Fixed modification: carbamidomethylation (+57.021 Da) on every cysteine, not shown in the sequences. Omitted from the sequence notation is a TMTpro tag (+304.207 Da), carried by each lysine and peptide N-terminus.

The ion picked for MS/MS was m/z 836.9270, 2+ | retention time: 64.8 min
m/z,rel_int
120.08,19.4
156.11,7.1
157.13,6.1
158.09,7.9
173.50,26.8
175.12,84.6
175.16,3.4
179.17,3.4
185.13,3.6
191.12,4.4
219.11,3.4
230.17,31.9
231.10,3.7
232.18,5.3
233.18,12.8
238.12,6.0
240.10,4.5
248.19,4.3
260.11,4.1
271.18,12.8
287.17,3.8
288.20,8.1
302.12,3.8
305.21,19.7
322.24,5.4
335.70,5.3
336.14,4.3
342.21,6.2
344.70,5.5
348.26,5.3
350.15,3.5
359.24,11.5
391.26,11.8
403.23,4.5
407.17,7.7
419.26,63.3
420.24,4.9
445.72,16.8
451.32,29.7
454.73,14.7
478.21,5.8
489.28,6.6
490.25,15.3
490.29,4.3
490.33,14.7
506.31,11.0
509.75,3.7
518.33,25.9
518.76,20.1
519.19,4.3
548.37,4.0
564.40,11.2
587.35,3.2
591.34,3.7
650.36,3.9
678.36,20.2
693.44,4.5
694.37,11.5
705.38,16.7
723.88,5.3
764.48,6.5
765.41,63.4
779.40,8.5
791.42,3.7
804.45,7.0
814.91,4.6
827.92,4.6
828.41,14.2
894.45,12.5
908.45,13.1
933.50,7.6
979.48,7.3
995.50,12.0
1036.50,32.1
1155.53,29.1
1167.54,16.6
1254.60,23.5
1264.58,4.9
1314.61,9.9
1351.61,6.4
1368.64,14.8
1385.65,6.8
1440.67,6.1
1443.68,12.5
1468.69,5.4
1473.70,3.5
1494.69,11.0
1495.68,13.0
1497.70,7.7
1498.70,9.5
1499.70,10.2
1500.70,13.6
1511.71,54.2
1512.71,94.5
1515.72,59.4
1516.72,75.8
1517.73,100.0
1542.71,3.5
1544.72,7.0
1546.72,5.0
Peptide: NVCTEAGMFAIR, probability 99%
Modifications: only the fixed ones
Mass error: -0.2 ppm
Bonds covered: 11 of 11
Protein: 26S proteasome regulatory subunit 10B (Psmc6, A6KDZ6)
Position in protein: 359-370
Protein's organism: Rattus norvegicus
Identified fragments: y1 at 175.12, y2 at 288.20, y3 at 359.24, y4 at 506.31, y6 at 694.37, y7 at 765.41, y8 at 894.45, y9 at 995.50, y10 at 1155.53, y11 at 1254.60, b1 at 419.26, b2 at 518.33, b3 at 678.36, b4 at 779.40, b5 at 908.45, b6 at 979.48, b7 at 1036.50, b8 at 1167.54, b9 at 1314.61, b10 at 1385.65, y1-NH3 at 158.09, y2-NH3 at 271.18, y3-NH3 at 342.21, y4-NH3 at 489.28, a1 at 391.26, a2 at 490.33, a3 at 650.36, p-H2O++ at 827.92, p-NH3++ at 828.41, int(AGM) at 260.11, int(GMF) at 336.14, int(MFA) at 350.15, int(AGMF) at 407.17, immonium F at 120.08, intact tag at 305.21

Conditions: The sample under study is from Rattus norvegicus. The sample: material: whole brain. The digest was prepared with trypsin. Tandem mass spectra were obtained on Orbitrap Fusion by means of HCD fragmentation.